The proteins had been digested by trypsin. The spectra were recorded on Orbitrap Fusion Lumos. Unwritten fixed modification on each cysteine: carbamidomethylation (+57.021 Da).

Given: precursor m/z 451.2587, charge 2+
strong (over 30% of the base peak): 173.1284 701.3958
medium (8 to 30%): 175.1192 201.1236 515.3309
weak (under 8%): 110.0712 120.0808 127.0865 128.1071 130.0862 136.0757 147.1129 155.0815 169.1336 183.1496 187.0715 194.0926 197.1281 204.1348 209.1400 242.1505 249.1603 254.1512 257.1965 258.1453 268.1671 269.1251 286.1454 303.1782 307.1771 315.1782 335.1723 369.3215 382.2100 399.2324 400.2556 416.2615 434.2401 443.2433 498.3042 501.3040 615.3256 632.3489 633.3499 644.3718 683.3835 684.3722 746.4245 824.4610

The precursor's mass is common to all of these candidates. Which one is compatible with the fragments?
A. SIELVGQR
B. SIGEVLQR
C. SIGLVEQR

SIGEVLQR, candidate B. b and y ions that find a matching peak: 5 for A, 8 for B and 6 for C.

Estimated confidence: near certain, 99%
Annotation:
a2	173.1284
y1	175.1192
int(GE)	187.0715
b2	201.1236
int(LQ)	242.1505
b3	258.1453
y2	303.1782
y3-NH3	399.2324
y3	416.2615
y4-NH3	498.3042
y4	515.3309
y5	644.3718
y6-H2O	683.3835
y6-NH3	684.3722
y6	701.3958
Probable second peptide in the scan: GPLMTPVGK (2+), giving y1 147.1129, b2 155.0815, y2 204.1348, b3 268.1671, y4 400.2556, y5 501.3040, y6 632.3489